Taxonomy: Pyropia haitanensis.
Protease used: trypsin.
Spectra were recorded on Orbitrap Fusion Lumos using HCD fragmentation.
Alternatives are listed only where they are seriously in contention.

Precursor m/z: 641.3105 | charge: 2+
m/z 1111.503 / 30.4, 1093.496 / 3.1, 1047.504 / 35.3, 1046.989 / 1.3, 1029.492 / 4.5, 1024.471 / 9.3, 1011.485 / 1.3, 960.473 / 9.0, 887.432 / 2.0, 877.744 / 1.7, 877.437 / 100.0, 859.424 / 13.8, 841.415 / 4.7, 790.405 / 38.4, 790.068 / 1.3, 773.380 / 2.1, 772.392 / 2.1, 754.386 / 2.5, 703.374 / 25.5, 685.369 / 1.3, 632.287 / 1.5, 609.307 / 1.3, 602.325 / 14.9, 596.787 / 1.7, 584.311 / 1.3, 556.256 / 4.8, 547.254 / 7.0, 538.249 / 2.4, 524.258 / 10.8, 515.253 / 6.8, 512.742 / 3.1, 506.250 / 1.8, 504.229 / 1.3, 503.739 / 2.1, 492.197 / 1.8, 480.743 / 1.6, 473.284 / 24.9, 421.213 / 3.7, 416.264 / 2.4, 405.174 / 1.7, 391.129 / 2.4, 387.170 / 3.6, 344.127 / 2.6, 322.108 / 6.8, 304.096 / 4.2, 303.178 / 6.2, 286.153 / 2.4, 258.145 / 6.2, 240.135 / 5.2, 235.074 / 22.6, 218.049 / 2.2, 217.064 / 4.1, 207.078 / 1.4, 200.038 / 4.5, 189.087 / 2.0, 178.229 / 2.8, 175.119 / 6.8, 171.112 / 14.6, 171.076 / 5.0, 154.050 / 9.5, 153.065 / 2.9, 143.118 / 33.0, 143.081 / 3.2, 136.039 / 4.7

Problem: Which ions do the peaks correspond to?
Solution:
143.12 a2
171.08 internal ST-H2O
171.11 b2
175.12 y1
189.09 internal ST
207.08 internal SM[Oxidation]-CO
217.06 internal SM[Oxidation]-H2O
235.07 internal SM[Oxidation]
240.14 b3-H2O
258.15 b3
286.15 y2-NH3
303.18 y2
304.10 internal SM[Oxidation]S-H2O
322.11 internal SM[Oxidation]S
387.17 b4-H2O
416.26 y3
473.28 y4
480.74 y9-CH4SO(2+)
503.74 y9-H2O(2+)
504.23 y9-NH3(2+)
512.74 y9(2+)
524.26 y10-CH4SO(2+)
547.25 y10-H2O(2+)
556.26 y10(2+)
584.31 y5-H2O
596.79 y11-H2O(2+)
602.33 y5
609.31 precursor-CH4SO(2+)
703.37 y6
772.39 y7-H2O
773.38 y7-NH3
790.41 y7
859.42 y8-H2O
877.44 y8
960.47 y9-CH4SO
1024.47 y9
1047.50 y10-CH4SO
1093.50 y10-H2O
1111.50 y10

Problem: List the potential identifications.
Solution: AVSM[Oxidation]SSTEGLQR 99%